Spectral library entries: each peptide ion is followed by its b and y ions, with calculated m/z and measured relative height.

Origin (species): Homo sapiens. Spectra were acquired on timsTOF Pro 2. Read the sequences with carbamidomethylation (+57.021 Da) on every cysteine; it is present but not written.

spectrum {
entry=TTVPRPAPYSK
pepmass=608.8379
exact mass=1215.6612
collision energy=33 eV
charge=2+
#m/z (Th),RA,assignment
1070.563,682,b10
1014.573,474,y9
915.505,584,y8
723.415,610,b7
555.325,487,b5
494.261,1000,y4
}

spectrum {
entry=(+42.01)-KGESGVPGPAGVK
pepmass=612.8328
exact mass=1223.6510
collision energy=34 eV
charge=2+
#m/z (Th),RA,assignment
1078.553,520,b12
997.531,469,y11
868.489,497,y10
851.426,1000,b9
724.435,424,y8
625.367,927,y7
600.299,475,b6
501.230,769,b5
}

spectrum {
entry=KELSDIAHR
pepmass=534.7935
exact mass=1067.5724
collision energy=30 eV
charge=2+
#m/z (Th),RA,assignment
940.485,1000,y8
894.468,174,b8
811.442,682,y7
757.409,293,b7
698.358,765,y6
686.372,167,b6
611.326,544,y5
573.288,224,b5
496.299,314,y4
458.261,210,b4
383.215,663,y3
371.229,246,b3
312.178,210,y2
258.145,248,b2
}

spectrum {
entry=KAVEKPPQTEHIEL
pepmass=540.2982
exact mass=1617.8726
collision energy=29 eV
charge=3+
#m/z (Th),RA,assignment
1191.637,306,y10
1063.542,212,y9
966.489,303,y8
745.896,384,y13^2
744.396,455,b13^2
741.378,535,y6
710.378,421,y12^2
679.875,461,b12^2
660.843,801,y11^2
623.333,1000,b11^2
596.322,505,y10^2
556.345,427,b5
554.803,589,b10^2
532.275,296,y9^2
511.287,300,y4
428.250,532,b4
374.229,424,y3
261.145,202,y2
}

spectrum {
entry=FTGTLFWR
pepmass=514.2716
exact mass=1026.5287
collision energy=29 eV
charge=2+
#m/z (Th),RA,assignment
880.468,292,y7
779.420,1000,y6
722.398,374,y5
621.351,412,y4
508.267,358,y3
361.198,401,y2
}

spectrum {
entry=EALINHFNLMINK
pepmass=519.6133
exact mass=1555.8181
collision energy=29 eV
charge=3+
#m/z (Th),RA,assignment
1016.535,138,y8
879.476,409,y7
622.334,472,y10^2
565.792,1000,y9^2
508.771,848,y8^2
374.240,732,y3
}

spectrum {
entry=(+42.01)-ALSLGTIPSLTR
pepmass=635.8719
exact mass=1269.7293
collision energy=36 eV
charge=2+
#m/z (Th),RA,assignment
1044.605,544,y10
995.577,566,b10
957.573,838,y9
844.489,647,y8
698.408,1000,b7
585.324,537,b6
573.336,618,y5
}

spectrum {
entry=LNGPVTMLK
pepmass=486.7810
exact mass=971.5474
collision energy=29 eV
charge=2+
#m/z (Th),RA,assignment
859.471,452,y8
826.449,206,b8
745.428,1000,y7
688.406,787,y6
591.353,652,y5
582.325,690,b6
492.285,813,y4
391.237,658,y3
260.197,871,y2
}

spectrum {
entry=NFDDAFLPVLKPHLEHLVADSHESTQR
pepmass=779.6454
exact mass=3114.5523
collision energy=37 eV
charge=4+
#m/z (Th),RA,assignment
1242.607,245,y11
1203.648,390,y21^2
1147.106,382,y20^2
1132.567,225,b10
1098.580,341,y19^2
1030.455,414,y9
992.503,321,y17^2
937.483,374,b16^2
928.456,337,y16^2
879.930,578,y15^2
844.391,269,y7
823.362,414,b7
757.359,357,y6
620.300,382,y5
565.265,466,y10^2
563.210,305,b5
492.173,1000,b4
262.119,406,b2
}

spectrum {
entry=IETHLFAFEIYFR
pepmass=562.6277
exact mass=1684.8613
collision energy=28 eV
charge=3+
#m/z (Th),RA,assignment
1205.635,324,y9
1092.551,603,y8
1088.541,523,b9
959.499,358,b8
945.483,510,y7
874.446,596,y6
812.430,576,b7
786.896,901,y12^2
741.393,258,b6
727.377,960,y5
598.335,1000,y4
594.325,503,b5
485.251,834,y3
371.200,940,b6^2
322.187,411,y2
}

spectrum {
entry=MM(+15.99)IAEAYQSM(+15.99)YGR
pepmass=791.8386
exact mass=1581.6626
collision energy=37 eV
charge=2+
#m/z (Th),RA,assignment
1304.594,441,y11
1191.510,1000,y10
1120.473,330,y9
1041.438,463,b9
991.430,617,y8
920.393,883,y7
757.330,729,y6
663.284,665,b6
629.271,542,y5
592.247,367,b5
463.204,606,b4
395.204,894,y3
392.167,968,b3
279.083,856,b2
}

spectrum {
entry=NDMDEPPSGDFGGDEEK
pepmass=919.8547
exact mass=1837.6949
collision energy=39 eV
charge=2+
#m/z (Th),RA,assignment
1563.554,264,b15
1478.592,351,y14
1363.565,463,y13
1234.522,753,y12
1205.442,442,b11
1137.469,359,y11
1040.417,364,y10
953.385,325,y9
886.325,281,b8
781.336,355,y7
702.240,736,b6
634.268,723,y6
605.187,866,b5
476.145,480,b4
405.198,1000,y3
361.118,524,b3
230.077,238,b2
}

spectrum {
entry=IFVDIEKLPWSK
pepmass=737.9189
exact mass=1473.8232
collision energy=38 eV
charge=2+
#m/z (Th),RA,assignment
1361.746,130,y11
1241.693,185,b10
1214.678,246,y10
1115.609,577,y9
1055.614,174,b9
1000.583,160,y8
958.561,217,b8
887.499,158,y7
845.477,258,b7
758.456,176,y6
717.382,194,b6
630.361,436,y5
588.339,121,b5
517.277,1000,y4
475.255,379,b4
360.228,114,b3
261.160,194,b2
234.145,187,y2
}